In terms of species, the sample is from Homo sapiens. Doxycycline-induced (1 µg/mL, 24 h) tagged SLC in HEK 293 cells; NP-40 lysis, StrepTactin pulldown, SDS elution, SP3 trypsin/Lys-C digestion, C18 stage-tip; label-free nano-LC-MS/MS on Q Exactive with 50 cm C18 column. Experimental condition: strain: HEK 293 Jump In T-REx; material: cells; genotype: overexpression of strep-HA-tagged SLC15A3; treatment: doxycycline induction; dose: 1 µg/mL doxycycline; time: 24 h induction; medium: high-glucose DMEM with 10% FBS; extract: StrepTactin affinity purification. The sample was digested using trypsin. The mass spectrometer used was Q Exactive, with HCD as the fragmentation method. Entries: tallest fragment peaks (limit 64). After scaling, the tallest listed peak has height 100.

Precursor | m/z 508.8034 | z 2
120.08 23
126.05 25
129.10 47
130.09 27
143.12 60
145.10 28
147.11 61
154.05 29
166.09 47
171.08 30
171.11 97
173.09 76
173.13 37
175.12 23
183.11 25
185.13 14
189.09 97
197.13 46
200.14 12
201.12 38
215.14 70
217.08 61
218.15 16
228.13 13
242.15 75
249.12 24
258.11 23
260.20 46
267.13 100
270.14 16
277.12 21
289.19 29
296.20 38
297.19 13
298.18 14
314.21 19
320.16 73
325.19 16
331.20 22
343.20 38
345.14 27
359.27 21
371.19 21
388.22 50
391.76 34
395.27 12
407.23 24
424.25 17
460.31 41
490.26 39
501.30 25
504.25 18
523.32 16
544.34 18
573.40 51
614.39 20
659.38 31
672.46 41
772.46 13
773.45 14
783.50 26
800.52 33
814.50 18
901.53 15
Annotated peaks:
y1 147.11
y2 260.20
y3 359.27
y4 460.31
y5 573.40
y6 672.46
y7 800.52
b2 217.08
b3 345.14
y1-H2O 129.10
y1-NH3 130.09
y7-NH3 783.50
y7-H2O++ 391.76
a2 189.09
internal VLT-H2O 296.20
internal VLT 314.21
Top hit: SEQVLTVLK
How sure: very strong
Alternatives: nothing close
Mods: none
Elemental formula: C45H81N11O15
Mass error: +0.9 ppm
From protein: DNA-dependent protein kinase catalytic subunit (PRKDC, P78527)
Protein positions: 3294-3302
Species: Homo sapiens
Termini: one end was not made by the enzyme
Stretches of unproven order: S1-E2